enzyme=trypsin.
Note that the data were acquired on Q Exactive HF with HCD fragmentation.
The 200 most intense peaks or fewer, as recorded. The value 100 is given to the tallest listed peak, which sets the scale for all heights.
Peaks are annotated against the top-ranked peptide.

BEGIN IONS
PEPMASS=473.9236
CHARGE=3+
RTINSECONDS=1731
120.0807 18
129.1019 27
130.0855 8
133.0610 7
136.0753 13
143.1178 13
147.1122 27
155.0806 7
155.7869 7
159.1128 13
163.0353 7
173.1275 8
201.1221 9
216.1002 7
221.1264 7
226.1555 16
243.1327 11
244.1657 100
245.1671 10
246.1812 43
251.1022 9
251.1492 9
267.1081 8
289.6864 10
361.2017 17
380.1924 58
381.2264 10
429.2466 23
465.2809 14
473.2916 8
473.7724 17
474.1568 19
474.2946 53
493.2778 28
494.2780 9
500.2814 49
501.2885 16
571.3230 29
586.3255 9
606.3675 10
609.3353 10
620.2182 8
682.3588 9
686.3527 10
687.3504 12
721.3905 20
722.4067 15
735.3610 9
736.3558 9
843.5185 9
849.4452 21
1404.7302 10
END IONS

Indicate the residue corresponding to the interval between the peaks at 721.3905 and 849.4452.
Gap: 128.0547 | Match: glutamine (Q) | Residue mass: 128.0586

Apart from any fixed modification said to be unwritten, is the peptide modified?
No modifications to list.

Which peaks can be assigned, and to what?
147.1122  y1 +K
244.1657  y2 +P
429.2466  y4 +GQ
500.2814  y5 +A
571.3230  y6 +A
243.1327  b2 +LE
380.1924  b3 +H
493.2778  b4 +L
606.3675  b5 +I
721.3905  b6 +D
361.2017  b6++
849.4452  b7 +Q
129.1019  y1-H2O
130.0855  y1-NH3
226.1555  y2-H2O
682.3588  y7-NH3
465.2809  a4
251.1492  int HL
267.1081  int EH
245.1671  y2 isotope
494.2780  b4 isotope
501.2885  y5 isotope

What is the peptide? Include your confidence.
LEHLIDQAAGQPK
Conf.: almost certain

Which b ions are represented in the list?
b2, b3, b4, b5, b6 and b7.